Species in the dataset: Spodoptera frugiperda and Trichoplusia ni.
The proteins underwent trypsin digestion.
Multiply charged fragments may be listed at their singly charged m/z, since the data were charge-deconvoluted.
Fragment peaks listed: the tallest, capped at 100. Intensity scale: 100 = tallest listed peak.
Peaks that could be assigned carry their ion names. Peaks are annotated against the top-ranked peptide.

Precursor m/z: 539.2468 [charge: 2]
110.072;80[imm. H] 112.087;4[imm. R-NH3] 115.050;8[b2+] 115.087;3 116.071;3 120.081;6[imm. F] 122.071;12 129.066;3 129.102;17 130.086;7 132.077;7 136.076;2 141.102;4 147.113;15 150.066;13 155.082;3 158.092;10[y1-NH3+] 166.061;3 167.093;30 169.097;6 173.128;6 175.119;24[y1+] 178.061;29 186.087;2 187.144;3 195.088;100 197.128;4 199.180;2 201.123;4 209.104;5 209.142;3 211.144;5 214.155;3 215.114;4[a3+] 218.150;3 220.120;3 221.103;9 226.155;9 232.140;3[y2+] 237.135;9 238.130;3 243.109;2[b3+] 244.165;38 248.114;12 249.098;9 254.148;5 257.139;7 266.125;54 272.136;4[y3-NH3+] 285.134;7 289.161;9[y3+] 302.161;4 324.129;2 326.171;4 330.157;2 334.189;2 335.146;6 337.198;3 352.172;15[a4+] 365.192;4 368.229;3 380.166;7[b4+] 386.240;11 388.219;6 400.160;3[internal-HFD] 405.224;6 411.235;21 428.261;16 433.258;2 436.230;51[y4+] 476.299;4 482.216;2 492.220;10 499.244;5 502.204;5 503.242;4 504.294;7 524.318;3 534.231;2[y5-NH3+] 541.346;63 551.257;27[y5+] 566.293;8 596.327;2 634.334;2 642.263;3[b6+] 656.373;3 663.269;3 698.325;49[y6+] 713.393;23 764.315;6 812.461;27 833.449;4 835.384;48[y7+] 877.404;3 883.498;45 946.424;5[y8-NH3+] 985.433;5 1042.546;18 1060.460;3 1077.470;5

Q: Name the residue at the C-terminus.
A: Arginine, R.

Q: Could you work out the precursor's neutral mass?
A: 1076.479 Da, from (m/z − 1.00728) × 2.

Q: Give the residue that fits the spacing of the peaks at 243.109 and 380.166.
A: Peak-to-peak difference 137.057; matches histidine (H), residue mass 137.059.

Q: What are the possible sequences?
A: GGQHFDFGGR
How sure: 0.99

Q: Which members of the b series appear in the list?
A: b2, b3, b4 and b6.

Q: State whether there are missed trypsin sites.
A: Zero.